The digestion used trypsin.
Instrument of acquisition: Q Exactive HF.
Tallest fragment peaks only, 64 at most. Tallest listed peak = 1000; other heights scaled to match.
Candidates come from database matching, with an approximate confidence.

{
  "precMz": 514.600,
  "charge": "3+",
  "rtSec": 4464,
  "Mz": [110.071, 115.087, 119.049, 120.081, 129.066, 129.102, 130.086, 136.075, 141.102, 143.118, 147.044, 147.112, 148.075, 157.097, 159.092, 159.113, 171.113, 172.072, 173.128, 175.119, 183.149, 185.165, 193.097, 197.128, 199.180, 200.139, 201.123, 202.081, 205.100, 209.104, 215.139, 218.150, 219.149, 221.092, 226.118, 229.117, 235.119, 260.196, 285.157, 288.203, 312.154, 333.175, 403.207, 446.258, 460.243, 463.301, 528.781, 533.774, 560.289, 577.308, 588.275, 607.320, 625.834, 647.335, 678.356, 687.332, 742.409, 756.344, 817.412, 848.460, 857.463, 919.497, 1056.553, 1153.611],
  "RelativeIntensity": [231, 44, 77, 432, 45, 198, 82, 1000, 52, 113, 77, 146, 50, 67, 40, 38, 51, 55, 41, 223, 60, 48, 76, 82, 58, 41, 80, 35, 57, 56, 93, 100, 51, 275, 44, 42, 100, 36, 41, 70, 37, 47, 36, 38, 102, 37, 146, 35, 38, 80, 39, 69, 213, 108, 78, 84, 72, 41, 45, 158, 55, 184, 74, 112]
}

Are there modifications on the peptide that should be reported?
No, none to report.

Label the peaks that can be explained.
175.12 → y1+ +R
607.32 → y5+
678.36 → y6+ +A
848.46 → y8+ +GL
919.50 → y9+ +A
1056.55 → y10+ +H
528.78 → y10++
1153.61 → y11+ +P
577.31 → y11++
625.83 → y12++ +P
460.24 → y14+++ +GA
221.09 → b2+ +YG
312.15 → b6++
193.10 → a2+
129.07 → int GA
143.12 → int GL-CO
171.11 → int GL
201.12 → int LD-CO
209.10 → int HA
226.12 → int GAP
229.12 → int LD
235.12 → int PH
403.21 → int APPH
110.07 → Imm-H
120.08 → Imm-F
136.08 → Imm-Y

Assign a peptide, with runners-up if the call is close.
YGAPPHAGLAFGLDR - 99%